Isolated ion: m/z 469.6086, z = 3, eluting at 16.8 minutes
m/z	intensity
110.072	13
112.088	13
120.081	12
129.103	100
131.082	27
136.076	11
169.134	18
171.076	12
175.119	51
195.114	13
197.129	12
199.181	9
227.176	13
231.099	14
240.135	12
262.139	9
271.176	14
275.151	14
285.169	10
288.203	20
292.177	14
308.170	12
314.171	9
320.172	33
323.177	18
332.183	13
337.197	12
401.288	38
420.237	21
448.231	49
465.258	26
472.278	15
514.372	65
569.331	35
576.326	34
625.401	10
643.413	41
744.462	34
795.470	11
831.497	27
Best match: RYQKSTELLIR
Est. probability: 99%
Close rivals: none found
Modifications: none
Elemental formula: C62H107N19O18
Monoisotopic mass: 1405.8041 Da
Bond coverage: 9 of 10
Stretches of unproven order: R1-Y2
Peak labels: y4 (514.372) | y1 (175.119) | b3 (448.231) | y5 (643.413) | y3 (401.288) | b4 (576.326) | y6 (744.462) | b2 (320.172) | y7 (831.497) | a3 (420.237) | y2 (288.203) | b5-H2O(2+) (323.177) | a2 (292.177) | internal TE (231.099) | y2-NH3 (271.176) | immonium R-NH3 (112.088) | b5(2+) (332.183) | internal LL (227.176) | immonium Y (136.076) | y5-H2O (625.401) | internal LL-CO (199.181)

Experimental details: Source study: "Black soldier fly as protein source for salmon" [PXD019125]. The biological material was derived from Salmo salar. Skin mucus soluble protein (20 µg in PBS, pH 8 with ammonium bicarbonate) digested with trypsin overnight; nanoLC (Ultimate 3000) coupled to Q Exactive LC-MS/MS; MaxQuant label-free (MaxLFQ) quantification against salmon proteome. The sample: material: skin mucus; time: 7 weeks of feeding. The peptides come from proteins digested with trypsin. Acquired on Q Exactive with HCD.